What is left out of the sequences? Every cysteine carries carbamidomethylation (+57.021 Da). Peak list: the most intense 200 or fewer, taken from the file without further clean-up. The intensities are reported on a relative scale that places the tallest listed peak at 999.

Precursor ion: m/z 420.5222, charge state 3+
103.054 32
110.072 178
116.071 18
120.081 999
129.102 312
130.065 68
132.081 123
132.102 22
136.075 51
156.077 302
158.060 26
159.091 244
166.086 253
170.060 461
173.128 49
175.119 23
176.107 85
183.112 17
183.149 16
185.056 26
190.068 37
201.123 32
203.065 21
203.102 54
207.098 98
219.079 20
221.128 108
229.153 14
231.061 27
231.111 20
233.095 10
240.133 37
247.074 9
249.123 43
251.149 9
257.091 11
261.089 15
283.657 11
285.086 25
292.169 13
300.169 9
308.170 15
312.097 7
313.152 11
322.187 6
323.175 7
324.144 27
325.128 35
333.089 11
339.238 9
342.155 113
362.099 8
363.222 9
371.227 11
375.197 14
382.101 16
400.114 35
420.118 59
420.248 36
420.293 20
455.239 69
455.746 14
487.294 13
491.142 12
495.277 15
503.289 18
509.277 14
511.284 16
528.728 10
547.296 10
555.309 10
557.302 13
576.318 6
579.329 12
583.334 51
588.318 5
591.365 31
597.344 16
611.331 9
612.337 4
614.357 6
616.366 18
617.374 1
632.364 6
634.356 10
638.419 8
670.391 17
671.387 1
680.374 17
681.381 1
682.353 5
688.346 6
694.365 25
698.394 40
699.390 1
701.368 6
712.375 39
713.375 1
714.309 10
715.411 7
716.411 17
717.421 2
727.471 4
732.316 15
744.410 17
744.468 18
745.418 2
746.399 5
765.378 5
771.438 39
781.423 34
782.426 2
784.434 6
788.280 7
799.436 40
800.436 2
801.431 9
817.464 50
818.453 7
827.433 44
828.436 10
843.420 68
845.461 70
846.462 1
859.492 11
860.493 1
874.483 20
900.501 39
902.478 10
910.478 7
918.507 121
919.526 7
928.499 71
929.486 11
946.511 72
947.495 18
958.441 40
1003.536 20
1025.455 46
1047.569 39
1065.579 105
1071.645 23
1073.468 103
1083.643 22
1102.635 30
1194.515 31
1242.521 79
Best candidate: WDDMEKIWH - near certain, 99%
Chemical formula: C58H78N14O16S; Monoisotopic mass: 1258.5441 Da; Error: +0.5 ppm; Cleavages seen: 8 of 8
Matched peaks:
* 156.077 = y1
* 342.155 = y2
* 455.239 = y3
* 583.334 = y4
* 292.169 = y4++
* 712.375 = y5
* 843.420 = y6
* 958.441 = y7
* 1073.468 = y8
* 324.144 = y2-H2O
* 283.657 = y4-NH3++
* 694.365 = y5-H2O
* 528.728 = y8-NH3++
* 362.099 = int. DDM
* 371.227 = int. EKI
* 491.142 = int. DDME
* 110.072 = imm. H
* 159.091 = imm. W
* 713.375 = y5 iso1

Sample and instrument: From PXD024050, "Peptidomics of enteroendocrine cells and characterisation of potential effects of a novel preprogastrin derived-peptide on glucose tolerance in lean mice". Sample species: Mus musculus. Take into account that no protease digestion was applied to these peptides. MS instrument: Q Exactive.